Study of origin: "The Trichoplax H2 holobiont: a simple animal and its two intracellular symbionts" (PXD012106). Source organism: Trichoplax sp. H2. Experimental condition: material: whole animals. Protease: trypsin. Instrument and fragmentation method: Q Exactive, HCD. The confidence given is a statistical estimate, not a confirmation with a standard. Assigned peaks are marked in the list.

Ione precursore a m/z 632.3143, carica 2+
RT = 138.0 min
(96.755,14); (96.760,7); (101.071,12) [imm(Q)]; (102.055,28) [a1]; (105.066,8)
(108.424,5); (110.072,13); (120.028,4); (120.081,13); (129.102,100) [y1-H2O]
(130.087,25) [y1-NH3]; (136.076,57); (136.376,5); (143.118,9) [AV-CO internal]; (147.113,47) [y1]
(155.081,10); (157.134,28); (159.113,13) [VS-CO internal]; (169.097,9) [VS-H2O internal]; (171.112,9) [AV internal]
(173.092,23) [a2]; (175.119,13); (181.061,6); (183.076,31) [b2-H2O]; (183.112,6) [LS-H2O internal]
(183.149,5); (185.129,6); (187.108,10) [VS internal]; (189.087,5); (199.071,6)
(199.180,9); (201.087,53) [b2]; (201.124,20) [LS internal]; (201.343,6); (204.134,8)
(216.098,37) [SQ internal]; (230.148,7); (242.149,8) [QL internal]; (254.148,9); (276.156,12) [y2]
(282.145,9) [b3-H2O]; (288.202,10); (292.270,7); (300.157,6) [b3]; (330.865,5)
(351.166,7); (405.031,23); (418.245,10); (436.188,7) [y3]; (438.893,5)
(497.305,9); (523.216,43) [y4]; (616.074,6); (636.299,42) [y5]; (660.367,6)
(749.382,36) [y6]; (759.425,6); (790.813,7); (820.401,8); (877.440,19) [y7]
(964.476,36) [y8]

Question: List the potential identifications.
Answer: EAVSQLLSC[Carbamidomethyl]EK
Chance of being right: 0.99

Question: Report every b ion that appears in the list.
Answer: b2 and b3.

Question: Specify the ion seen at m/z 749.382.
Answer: The peak at m/z 749.382 is assigned to y6, which represents the last 6 residues (LLSCEK), charge 1+.

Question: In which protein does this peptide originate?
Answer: Dystrophin (TRIADDRAFT_30356, B3S724, Trichoplax adhaerens), residues 283 to 293.